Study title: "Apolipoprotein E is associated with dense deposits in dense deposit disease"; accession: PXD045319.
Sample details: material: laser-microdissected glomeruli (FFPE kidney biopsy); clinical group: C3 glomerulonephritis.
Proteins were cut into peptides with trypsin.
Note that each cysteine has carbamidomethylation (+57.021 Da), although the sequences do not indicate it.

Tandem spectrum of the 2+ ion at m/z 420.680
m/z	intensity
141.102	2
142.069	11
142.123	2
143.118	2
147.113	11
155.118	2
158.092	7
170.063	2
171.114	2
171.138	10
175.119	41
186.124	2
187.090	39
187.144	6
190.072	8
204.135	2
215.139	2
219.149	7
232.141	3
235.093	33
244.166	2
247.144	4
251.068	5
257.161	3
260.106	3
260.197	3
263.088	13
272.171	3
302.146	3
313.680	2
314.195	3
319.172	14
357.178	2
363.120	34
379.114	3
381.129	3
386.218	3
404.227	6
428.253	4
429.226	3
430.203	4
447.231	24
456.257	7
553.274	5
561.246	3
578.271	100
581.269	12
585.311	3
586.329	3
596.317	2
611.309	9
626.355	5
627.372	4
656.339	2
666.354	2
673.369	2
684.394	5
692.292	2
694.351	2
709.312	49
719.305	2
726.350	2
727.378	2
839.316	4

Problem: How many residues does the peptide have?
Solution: A total of 7 residues.

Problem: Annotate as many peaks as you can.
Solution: 175.12 y1 +R; 232.14 y2 +G; 319.17 y3 +S; 447.23 y4 +Q; 578.27 y5 +M; 709.31 y6 +M; 263.09 b2 +MM; 158.09 y1-17; 302.15 y3-17; 430.20 y4-17; 561.25 y5-17; 692.29 y6-17; 235.09 a2; 260.11 int. MQ

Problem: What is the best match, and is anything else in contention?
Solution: MMMQSGR (confidence 99%)